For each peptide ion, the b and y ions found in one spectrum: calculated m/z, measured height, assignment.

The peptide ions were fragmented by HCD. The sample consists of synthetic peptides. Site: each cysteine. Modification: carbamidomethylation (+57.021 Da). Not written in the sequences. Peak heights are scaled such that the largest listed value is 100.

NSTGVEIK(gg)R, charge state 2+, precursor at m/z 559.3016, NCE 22
175.119 (15) [y1]
202.082 (42) [b2]
303.130 (11) [b3]
360.151 (11) [b4]
417.257 (21) [y2]
458.764 (71) [y7(2+)]
459.220 (20) [b5]
502.280 (38) [y8(2+)]
530.341 (21) [y3]
588.262 (8) [b6]
659.383 (85) [y4]
701.346 (4) [b7]
758.452 (25) [y5]
815.473 (100) [y6]
916.521 (70) [y7]
943.484 (13) [b8]

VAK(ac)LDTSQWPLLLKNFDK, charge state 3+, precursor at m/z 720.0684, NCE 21
147.113 (2) [y1]
171.113 (11) [b2]
341.218 (57) [b3]
454.302 (12) [b4]
523.251 (2) [y4]
536.277 (2) [b9(2+)]
544.329 (12) [y9(2+)]
569.329 (4) [b5]
584.803 (1) [b10(2+)]
637.369 (6) [y10(2+)]
651.346 (2) [y5]
670.377 (2) [b6]
701.398 (3) [y11(2+)]
744.914 (8) [y12(2+)]
764.430 (3) [y6]
795.438 (14) [y13(2+)]
852.951 (64) [y14(2+)]
877.514 (1) [y7]
885.468 (4) [b8]
909.493 (100) [y15(2+)]
994.546 (36) [y16(2+)]
1030.065 (10) [y17(2+)]
1071.547 (2) [b9]
1087.651 (11) [y9]
1273.730 (1) [y10]

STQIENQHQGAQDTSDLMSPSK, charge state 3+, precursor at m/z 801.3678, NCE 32
147.113 (13) [y1]
189.087 (21) [b2]
234.145 (15) [y2]
317.146 (23) [b3]
331.198 (100) [y3]
418.230 (54) [y4]
430.230 (6) [b4]
549.270 (18) [y5]
559.272 (3) [b5]
662.354 (18) [y6]
769.845 (2) [b14(2+)]
777.381 (11) [y7]
801.374 (49) [b7]
864.413 (16) [y8]
865.394 (5) [y16(2+)]
922.416 (7) [y17(2+)]
938.433 (2) [b8]
965.461 (19) [y9]
986.937 (13) [y18(2+)]
1043.479 (12) [y19(2+)]
1080.488 (15) [y10]
1107.508 (4) [y20(2+)]
1208.546 (5) [y11]
1279.583 (3) [y12]
1336.605 (16) [y13]
1464.663 (4) [y14]
1538.683 (2) [b14]
1601.722 (3) [y15]

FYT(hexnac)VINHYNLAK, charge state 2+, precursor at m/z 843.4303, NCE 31
147.113 (24) [y1]
218.150 (23) [y2]
311.139 (49) [b2]
331.234 (9) [y3]
430.225 (3) [y7(2+)]
445.277 (18) [y4]
486.767 (13) [y8(2+)]
536.301 (21) [y9(2+)]
608.340 (30) [y5]
745.399 (55) [y6]
827.419 (3) [b5]
859.442 (100) [y7]
972.526 (97) [y8]
1071.595 (47) [y9]

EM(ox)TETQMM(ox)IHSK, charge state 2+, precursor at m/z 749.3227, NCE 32
147.113 (16) [y1]
234.145 (73) [y2]
277.085 (69) [b2]
371.204 (99) [y3]
378.133 (18) [b3]
484.288 (43) [y4]
496.239 (17) [y8(2+)]
560.760 (7) [y9(2+)]
611.284 (18) [y10(2+)]
631.323 (27) [y5]
684.801 (9) [y11(2+)]
762.364 (59) [y6]
890.422 (41) [y7]
991.470 (100) [y8]
1120.513 (34) [y9]
1221.560 (51) [y10]
1264.501 (6) [b10]

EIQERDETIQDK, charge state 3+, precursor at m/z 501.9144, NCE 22
147.113 (3) [y1]
243.134 (9) [b2]
252.145 (6) [y4(2+)]
262.140 (6) [y2]
302.669 (10) [y5(2+)]
390.198 (16) [y3]
502.754 (49) [y8(2+)]
567.275 (100) [y9(2+)]
604.330 (27) [y5]
631.305 (97) [y10(2+)]
687.847 (2) [y11(2+)]
733.373 (3) [y6]
848.400 (3) [y7]

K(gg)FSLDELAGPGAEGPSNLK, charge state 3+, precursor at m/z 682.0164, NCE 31
147.113 (7) [y1]
260.197 (4) [y2]
374.240 (3) [y3]
390.214 (6) [b2]
417.703 (3) [b6(2+)]
474.245 (4) [b7(2+)]
477.246 (4) [b3]
485.254 (100) [y10(2+)]
509.764 (2) [b8(2+)]
513.764 (36) [y11(2+)]
549.283 (2) [y12(2+)]
558.325 (15) [y5]
586.801 (1) [b10(2+)]
590.330 (3) [b4]
615.346 (59) [y6]
705.357 (8) [b5]
744.389 (40) [y7]
815.426 (22) [y8]
834.399 (58) [b6]
872.447 (39) [y9]
947.483 (23) [b7]
949.468 (2) [b18(2+)]
969.500 (42) [y10]
1018.520 (18) [b8]
1026.521 (35) [y11]
1075.542 (20) [b9]
1097.559 (11) [y12]